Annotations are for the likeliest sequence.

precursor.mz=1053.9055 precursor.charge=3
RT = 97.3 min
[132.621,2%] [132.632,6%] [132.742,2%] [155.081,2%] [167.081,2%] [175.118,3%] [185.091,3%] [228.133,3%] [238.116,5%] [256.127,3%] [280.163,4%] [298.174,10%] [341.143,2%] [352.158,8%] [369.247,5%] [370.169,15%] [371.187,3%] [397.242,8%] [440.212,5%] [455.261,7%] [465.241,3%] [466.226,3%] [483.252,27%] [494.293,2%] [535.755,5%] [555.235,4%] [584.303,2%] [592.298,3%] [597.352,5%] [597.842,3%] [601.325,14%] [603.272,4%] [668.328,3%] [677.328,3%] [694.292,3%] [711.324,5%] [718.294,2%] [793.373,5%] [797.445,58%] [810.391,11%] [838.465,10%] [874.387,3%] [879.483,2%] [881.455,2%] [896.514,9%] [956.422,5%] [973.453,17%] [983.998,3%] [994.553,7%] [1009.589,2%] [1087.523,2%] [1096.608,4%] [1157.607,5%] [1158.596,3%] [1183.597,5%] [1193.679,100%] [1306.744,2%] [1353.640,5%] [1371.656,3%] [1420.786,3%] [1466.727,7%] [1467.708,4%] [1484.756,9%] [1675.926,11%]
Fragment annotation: 155.081 -> PG internal | 167.081 -> PS-H2O internal | 175.118 -> y1 | 185.091 -> PS internal | 228.133 -> NI internal | 238.116 -> PGT-H2O internal | 256.127 -> PGT internal | 280.163 -> SLP-H2O internal | 298.174 -> SLP internal | 341.143 -> PEN internal | 370.169 -> PGTN internal | 371.187 -> b4 | 397.242 -> PSLV internal | 440.212 -> PENV internal | 483.252 -> PGTNI internal | 494.293 -> PSLVP internal | 584.303 -> y5-NH3 | 601.325 -> y5 | 603.272 -> PENVY internal | 694.292 -> b7-NH3 | 711.324 -> b7 | 793.373 -> b8-NH3 | 797.445 -> y7 | 810.391 -> b8 | 838.465 -> y16++ | 879.483 -> y8-NH3 | 896.514 -> y8 | 956.422 -> b9-NH3 | 973.453 -> b9 | 1009.589 -> y9 | 1183.597 -> b11 | 1193.679 -> y11 | 1371.656 -> b13 | 1466.727 -> b14-H2O | 1467.708 -> b14-NH3 | 1484.756 -> b14 | 1675.926 -> y16
Putative IDs:
* VGVDPENVYPITSLPGTNIPSLVPVPSIER - very likely, 90%
Modified residues: none; Calculated monoisotopic mass: 3158.6863 Da; Error: +2.6 ppm; Explained intensity: 79%; Precursor neutral mass: 3158.695 Da; Residues whose order the peaks leave open: V1-D4, P5-N7, P10-I11, T12-S13, P15-I19, P20-S21, P24-V25, P26-E29

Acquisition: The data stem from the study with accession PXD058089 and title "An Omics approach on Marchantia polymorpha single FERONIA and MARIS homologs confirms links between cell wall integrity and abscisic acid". Organism of origin: Marchantia polymorpha. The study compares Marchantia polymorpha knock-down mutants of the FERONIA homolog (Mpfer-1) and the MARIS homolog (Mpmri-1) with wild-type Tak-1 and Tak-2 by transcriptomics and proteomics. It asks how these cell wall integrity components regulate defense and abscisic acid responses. Sample details: run type: fraction series; material: thallus with rhizoids; pooled conditions: Tak-1, Tak-2, Mpfer-1, Mpmri-1; extract: strong cation exchange fractionation; fraction: SCX fraction 5. Proteolytic enzyme: trypsin. Peptides were fragmented with HCD and the spectra were recorded on Q Exactive Plus.